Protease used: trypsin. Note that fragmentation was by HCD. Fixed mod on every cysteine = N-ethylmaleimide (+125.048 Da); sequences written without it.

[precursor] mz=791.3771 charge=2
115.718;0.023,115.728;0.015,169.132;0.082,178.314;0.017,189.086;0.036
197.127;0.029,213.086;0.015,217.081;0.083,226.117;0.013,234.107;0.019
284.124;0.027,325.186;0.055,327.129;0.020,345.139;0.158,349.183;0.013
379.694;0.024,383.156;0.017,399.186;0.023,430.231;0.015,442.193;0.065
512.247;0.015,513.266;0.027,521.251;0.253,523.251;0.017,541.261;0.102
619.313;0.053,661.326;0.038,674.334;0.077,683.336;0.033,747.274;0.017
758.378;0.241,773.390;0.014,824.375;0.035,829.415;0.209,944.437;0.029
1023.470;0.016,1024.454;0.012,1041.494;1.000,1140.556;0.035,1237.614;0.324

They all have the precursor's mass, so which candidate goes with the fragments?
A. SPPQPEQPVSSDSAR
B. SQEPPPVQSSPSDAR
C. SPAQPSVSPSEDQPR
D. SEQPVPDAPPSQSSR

It is D, SEQPVPDAPPSQSSR. Looking at matched b and y ions, we get 0 for A, 5 for B, 0 for C and 17 for D.

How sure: near certain
Fragment matches: {"int PV-CO": 169.132, "a(2)": 189.086, "int PV": 197.127, "int PD": 213.086, "b(2)": 217.081, "int QP": 226.117, "int PDA": 284.124, "int QPV": 325.186, "b(3)-H2O": 327.129, "b(3)": 345.139, "y(3)": 349.183, "y(7) 2+": 379.694, "b(4)": 442.193, "y(10)-H2O 2+": 512.247, "a(5)": 513.266, "y(10) 2+": 521.251, "b(5)-H2O": 523.251, "b(5)": 541.261, "y(12) 2+": 619.313, "y(6)": 661.326, "y(13)-H2O 2+": 674.334, "y(13) 2+": 683.336, "y(7)": 758.378, "b(8)": 824.375, "y(8)": 829.415, "y(9)": 944.437, "y(10)": 1041.494, "y(11)": 1140.556, "y(12)": 1237.614}